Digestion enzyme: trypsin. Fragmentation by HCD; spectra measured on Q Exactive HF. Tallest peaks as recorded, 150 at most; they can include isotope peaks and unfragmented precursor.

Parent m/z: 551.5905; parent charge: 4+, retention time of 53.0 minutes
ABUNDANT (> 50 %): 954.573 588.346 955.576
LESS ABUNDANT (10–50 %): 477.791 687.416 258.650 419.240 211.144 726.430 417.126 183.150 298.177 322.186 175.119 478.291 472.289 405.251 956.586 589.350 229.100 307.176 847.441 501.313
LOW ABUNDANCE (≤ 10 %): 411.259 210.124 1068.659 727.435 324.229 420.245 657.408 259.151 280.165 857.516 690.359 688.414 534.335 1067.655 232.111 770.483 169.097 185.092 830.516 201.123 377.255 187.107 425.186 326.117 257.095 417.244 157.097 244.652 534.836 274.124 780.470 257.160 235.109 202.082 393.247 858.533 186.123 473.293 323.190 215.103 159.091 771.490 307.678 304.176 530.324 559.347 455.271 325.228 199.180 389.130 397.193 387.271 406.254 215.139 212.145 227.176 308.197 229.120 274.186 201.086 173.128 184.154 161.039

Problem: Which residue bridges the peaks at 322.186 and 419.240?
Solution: The match is proline (P): gap 97.054, residue mass 97.053.

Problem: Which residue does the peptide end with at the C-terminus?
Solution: Arginine (R)

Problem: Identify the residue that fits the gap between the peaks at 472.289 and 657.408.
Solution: The match is lysine (K) with carbamidomethylation: gap 185.119, residue mass 185.116.

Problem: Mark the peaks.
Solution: 175.119: y1 +R; 274.186: y2 +V; 472.289: y4 +PT; 657.408: y5 +K(+57.02); 770.483: y6 +I; 857.516: y7 +S; 954.573: y8 +P; 477.791: y8++; 1067.655: y9 +L; 534.335: y9++; 322.186: b3 +HLA; 419.240: b4 +P; 210.124: b4++; 258.650: b5++ +P; 307.176: b6++ +P; 726.430: b7 +L; 257.160: y2-NH3; 304.176: b3-H2O; 411.259: b8-H2O++; 157.097: internal SP-CO; 169.097: internal AP; 173.128: internal LS-CO; 183.150: internal PL-CO; 185.092: internal SP; 199.180: internal LL-CO; 201.123: internal LS; 211.144: internal PL; 227.176: internal LL; 280.165: internal LSP-H2O; 298.177: internal LSP; 308.197: internal PPL; 324.229: internal PLL; 405.251: internal PPPL; 184.154: internal PL-CO isotope; 212.145: internal PL isotope; 259.151: b5++ isotope; 307.678: b6++ isotope; 323.190: b3 isotope; 325.228: internal PLL isotope; 406.254: internal PPPL isotope; 420.245: b4 isotope; 473.293: y4 isotope; 478.291: y8++ isotope; 534.836: y9++ isotope; 727.435: b7 isotope; 771.490: y6 isotope; 955.576: y8 isotope; 956.586: y8 2nd isotope; 1068.659: y9 isotope

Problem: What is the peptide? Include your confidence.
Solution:
#1 HLAPPPLLSPLLPSIK(+57.02)PTVR [90%]

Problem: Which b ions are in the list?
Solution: b3, b4, b5, b6 and b7.

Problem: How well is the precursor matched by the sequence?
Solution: With a calculated m/z of 551.5886, the error comes to +3.5 ppm.

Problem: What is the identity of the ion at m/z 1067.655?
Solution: It is y9 at m/z 1067.655: the last 9 residues (LPSIKPTVR), charge 1+.

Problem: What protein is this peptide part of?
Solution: Mediator of DNA damage checkpoint protein 1 (MDC1, Q14676), residues 1060 to 1079.